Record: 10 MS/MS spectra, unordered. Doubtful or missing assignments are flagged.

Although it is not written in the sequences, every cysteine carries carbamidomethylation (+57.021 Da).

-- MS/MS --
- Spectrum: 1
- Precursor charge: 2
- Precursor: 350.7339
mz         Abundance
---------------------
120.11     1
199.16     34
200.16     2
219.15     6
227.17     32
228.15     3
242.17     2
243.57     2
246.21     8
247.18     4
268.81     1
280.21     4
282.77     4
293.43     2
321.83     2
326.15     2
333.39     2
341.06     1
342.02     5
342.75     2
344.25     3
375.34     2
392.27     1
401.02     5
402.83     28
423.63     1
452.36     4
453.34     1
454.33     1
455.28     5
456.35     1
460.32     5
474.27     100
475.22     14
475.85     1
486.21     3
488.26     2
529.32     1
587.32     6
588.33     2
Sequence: unknown

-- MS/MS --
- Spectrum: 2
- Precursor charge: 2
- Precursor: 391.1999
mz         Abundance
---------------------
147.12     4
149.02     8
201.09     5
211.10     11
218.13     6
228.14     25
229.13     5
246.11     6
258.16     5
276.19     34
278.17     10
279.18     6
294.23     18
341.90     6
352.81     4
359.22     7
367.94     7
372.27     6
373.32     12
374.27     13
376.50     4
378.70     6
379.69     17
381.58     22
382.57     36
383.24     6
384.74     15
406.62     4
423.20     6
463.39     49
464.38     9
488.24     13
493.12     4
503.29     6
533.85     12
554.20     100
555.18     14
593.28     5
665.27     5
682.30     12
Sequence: unassigned

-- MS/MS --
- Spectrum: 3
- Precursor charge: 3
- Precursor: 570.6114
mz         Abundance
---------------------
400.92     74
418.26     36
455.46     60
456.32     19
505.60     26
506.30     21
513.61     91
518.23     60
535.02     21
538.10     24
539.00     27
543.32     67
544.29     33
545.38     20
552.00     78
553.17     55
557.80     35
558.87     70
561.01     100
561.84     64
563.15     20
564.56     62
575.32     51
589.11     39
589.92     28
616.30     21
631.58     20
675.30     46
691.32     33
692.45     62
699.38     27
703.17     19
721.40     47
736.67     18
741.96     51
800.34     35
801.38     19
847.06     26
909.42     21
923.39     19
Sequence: no peptide assigned

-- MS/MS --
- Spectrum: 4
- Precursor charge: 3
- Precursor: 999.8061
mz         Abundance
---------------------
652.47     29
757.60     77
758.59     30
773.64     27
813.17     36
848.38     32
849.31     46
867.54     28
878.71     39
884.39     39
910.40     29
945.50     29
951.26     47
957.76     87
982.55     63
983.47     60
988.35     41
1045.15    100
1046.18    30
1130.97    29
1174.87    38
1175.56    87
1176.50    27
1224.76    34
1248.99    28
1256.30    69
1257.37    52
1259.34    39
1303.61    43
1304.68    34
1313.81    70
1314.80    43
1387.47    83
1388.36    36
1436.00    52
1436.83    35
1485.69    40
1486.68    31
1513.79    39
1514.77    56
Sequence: unidentified

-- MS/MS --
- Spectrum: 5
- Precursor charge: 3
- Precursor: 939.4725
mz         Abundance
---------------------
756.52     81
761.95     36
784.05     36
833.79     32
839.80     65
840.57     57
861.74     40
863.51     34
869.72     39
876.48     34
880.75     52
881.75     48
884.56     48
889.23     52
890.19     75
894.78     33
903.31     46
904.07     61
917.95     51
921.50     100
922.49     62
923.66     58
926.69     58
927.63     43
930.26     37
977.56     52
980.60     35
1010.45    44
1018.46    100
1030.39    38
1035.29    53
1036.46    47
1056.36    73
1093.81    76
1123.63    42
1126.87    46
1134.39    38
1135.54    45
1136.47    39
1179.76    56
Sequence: unassigned

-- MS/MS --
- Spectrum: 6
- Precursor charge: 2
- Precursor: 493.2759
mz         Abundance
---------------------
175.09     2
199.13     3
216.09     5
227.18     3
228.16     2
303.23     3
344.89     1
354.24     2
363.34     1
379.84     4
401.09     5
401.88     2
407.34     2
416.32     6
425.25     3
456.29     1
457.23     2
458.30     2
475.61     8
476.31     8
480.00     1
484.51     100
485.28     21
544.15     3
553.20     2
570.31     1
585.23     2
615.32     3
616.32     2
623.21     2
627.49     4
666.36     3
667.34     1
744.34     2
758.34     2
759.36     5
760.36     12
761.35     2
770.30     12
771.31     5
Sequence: QLEAQLQR, strong, 95%
Calculated monoisotopic mass: 984.5352 Da; Mass error: +2.0 ppm; Bonds covered: 5 of 7; Order not fixed by the main ion series: Q1-L2, Q7-R8
Matched peaks:
- 303.23: y2
- 416.32: y3
- 425.25: b4-NH3
- 484.51: prec-H2O^2
- 544.15: y4
- 553.20: b5-NH3
- 615.32: y5
- 666.36: b6-NH3
- 667.34: b6-NH3 iso1
- 744.34: y6

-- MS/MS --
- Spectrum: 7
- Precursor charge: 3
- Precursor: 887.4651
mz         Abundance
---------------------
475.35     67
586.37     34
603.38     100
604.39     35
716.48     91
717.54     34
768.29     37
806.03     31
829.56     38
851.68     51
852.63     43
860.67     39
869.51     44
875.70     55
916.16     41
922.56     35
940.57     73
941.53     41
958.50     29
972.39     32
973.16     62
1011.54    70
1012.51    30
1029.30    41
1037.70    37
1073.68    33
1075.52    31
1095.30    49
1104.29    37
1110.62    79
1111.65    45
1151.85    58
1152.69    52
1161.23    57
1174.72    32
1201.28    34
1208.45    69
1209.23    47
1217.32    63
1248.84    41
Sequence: no peptide assigned

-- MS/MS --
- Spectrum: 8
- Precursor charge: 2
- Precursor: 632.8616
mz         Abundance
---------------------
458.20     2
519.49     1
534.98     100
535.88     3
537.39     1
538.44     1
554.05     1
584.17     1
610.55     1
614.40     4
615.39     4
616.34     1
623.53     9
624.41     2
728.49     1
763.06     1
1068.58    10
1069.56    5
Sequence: no confident match

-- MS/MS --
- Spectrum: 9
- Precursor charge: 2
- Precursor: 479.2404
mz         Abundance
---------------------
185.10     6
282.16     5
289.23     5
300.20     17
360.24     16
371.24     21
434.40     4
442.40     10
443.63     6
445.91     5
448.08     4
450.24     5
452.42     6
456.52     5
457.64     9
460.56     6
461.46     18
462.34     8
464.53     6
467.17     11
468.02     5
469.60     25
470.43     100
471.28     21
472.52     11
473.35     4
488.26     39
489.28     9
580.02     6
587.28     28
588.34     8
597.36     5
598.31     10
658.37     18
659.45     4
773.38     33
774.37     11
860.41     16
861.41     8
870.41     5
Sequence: PSDAVQANR, strong, 90%
Calculated monoisotopic mass: 956.4676 Da; Mass error: -1.4 ppm; Bonds covered: 7 of 8; Order not fixed by the main ion series: N8-R9
Matched peaks:
- 185.10: b2
- 282.16: b3-H2O
- 289.23: y2
- 300.20: b3
- 360.24: y3
- 371.24: b4
- 470.43: prec-H2O^2
- 488.26: y4
- 489.28: y4 iso1
- 587.28: y5
- 588.34: y5 iso1
- 598.31: b6
- 658.37: y6
- 659.45: y6 iso1
- 773.38: y7
- 774.37: y7 iso1
- 860.41: y8
- 861.41: y8 iso1

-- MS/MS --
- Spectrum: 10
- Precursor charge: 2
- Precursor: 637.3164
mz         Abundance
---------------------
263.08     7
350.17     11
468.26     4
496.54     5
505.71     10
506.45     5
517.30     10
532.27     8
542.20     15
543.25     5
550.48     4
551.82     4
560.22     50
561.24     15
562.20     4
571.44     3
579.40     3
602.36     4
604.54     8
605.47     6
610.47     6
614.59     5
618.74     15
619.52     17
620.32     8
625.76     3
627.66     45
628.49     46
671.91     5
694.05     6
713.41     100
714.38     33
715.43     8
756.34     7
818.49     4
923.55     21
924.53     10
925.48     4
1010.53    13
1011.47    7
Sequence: unknown

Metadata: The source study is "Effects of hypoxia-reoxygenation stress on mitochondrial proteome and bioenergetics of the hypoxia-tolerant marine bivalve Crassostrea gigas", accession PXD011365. Sample organism: Magallana gigas. Proteolytic enzyme: trypsin. Fragments were measured at unit resolution, so match them within 0.5 m/z.